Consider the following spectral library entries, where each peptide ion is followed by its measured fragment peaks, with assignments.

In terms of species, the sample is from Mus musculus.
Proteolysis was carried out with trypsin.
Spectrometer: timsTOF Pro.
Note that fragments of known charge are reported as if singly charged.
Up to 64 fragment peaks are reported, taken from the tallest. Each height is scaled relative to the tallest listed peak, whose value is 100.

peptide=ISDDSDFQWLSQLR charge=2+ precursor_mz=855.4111
246.15	5	?
269.11	6	?
319.16	5	?
388.21	6	?
398.15	5	?
416.26	16	y3
431.17	5	b4
435.24	5	?
438.12	5	?
502.15	7	?
503.29	54	y4
514.30	5	?
519.21	8	?
520.15	8	?
526.26	5	?
567.24	5	?
598.37	9	y5-H2O
602.33	8	?
615.23	5	b6-H2O
616.38	38	y5
630.81	5	?
633.23	15	b6
639.23	6	?
662.24	5	?
680.35	12	?
681.30	5	?
697.33	9	?
714.86	8	?
733.40	5	?
744.31	5	?
763.88	5	?
764.90	8	?
767.26	5	?
780.30	14	b7
785.44	8	y6-NH3
799.37	7	?
802.46	100	y6
833.87	5	?
845.93	5	?
857.48	5	?
876.35	5	?
895.33	5	?
906.49	10	?
908.35	12	b8
913.48	8	y7-NH3
917.43	11	?
930.51	44	y7
993.51	6	?
995.51	5	?
1032.50	5	?
1038.50	5	?
1042.57	5	?
1046.06	5	?
1078.58	5	?
1079.42	7	?
1192.60	20	y9
1208.53	7	?
1222.63	5	?
1279.64	10	y10
1444.68	10	?
1476.70	6	?
1598.71	5	?
1692.83	11	?
1710.81	47	?
Estimated confidence: near certain, 99%

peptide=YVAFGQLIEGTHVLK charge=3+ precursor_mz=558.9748
235.77	7	?
267.18	10	?
288.17	7	?
296.14	6	int(GTH)
309.01	13	?
324.17	11	?
333.15	8	int(FGQ)
333.19	10	?
335.16	9	?
338.21	9	?
379.17	10	?
401.22	10	?
408.17	8	?
409.26	7	?
419.27	12	?
421.19	9	?
439.25	9	?
446.27	8	?
462.18	8	?
481.24	10	b4
496.25	10	?
496.32	9	y4
497.32	9	?
506.23	9	?
517.27	13	?
527.77	10	?
541.24	15	?
544.72	10	?
561.31	9	?
575.33	10	?
588.31	11	?
593.73	11	?
598.24	8	?
609.33	11	?
654.39	36	y6
663.37	9	?
666.30	7	?
666.35	8	?
667.35	14	?
668.38	7	?
676.34	7	?
692.36	8	?
709.32	13	?
723.31	6	?
745.33	6	?
751.43	10	?
762.41	7	?
765.43	7	y7-H2O
768.43	6	?
771.36	6	?
779.45	9	?
781.68	6	?
783.43	100	y7
821.38	7	?
881.49	7	?
896.51	14	y8
935.49	12	?
975.57	7	?
1009.61	12	y9
1010.59	9	?
1048.58	6	?
1093.57	16	?
1194.68	23	y11
1412.79	27	y13
Estimated confidence: near certain, 99%

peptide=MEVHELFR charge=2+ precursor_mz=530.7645
210.14	5	?
233.09	6	a2
246.13	4	?
253.10	5	?
267.66	7	?
281.13	6	?
306.14	5	?
314.13	5	?
322.19	5	y2
327.24	5	?
343.15	5	?
351.19	31	y5²⁺
386.13	7	?
386.22	7	?
396.20	50	?
400.72	6	?
401.17	6	?
401.22	7	?
403.17	6	?
412.74	7	?
435.27	13	y3
437.89	7	?
456.24	20	y7-H2O²⁺
458.68	6	?
465.23	13	?
470.69	8	?
517.27	8	?
521.27	24	?
522.25	25	precursor-NH3²⁺
543.28	5	?
546.28	8	?
546.31	6	y4-H2O
564.31	80	y4
583.80	5	?
592.97	9	?
625.39	6	?
626.26	9	b5
630.84	6	?
642.33	7	?
658.29	7	?
659.41	9	?
664.34	14	?
665.34	18	?
680.39	11	?
701.37	96	y5
713.37	5	?
722.43	14	?
742.88	5	?
769.38	6	?
784.45	4	?
787.41	4	?
788.46	25	?
789.35	5	?
798.43	4	?
800.45	43	y6
825.40	4	?
831.45	5	?
850.53	4	?
861.49	4	?
885.41	4	?
899.42	5	?
904.44	4	?
929.48	30	y7
1060.54	100	?
Estimated confidence: near certain, 99%

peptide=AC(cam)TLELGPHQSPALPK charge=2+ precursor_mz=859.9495
244.17	44	y2
245.19	14	?
315.11	25	b3-H2O
333.12	22	b3
344.18	22	?
356.22	28	int(LEL)
369.21	21	?
374.19	19	?
402.19	26	?
403.17	24	?
419.22	23	?
428.19	15	b4-H2O
440.20	24	?
446.20	22	b4
448.20	27	?
450.20	37	?
464.26	29	?
498.18	21	?
514.27	18	?
516.27	19	?
525.33	43	y5
553.29	18	?
557.25	19	?
567.81	19	?
572.84	33	?
589.78	38	?
601.35	19	?
614.27	18	?
663.27	22	?
675.32	36	?
700.31	17	?
724.36	32	?
732.38	34	?
740.43	19	y7
744.42	19	y14²⁺
745.35	16	b7
788.41	45	?
790.41	22	?
795.88	35	?
803.88	26	?
814.95	18	?
850.97	20	?
851.94	63	?
882.41	16	?
907.49	19	?
974.56	28	y9
975.54	19	?
980.48	19	?
981.47	21	?
991.45	15	?
1002.55	33	?
1004.56	25	?
1030.54	28	?
1031.57	100	y10
1034.58	22	?
1042.53	15	?
1107.54	25	b10
1135.56	20	?
1144.66	27	y11
1362.66	44	b13
1376.63	22	?
1475.74	17	b14
1487.82	17	y14
1723.86	36	?
Estimated confidence: near certain, 99%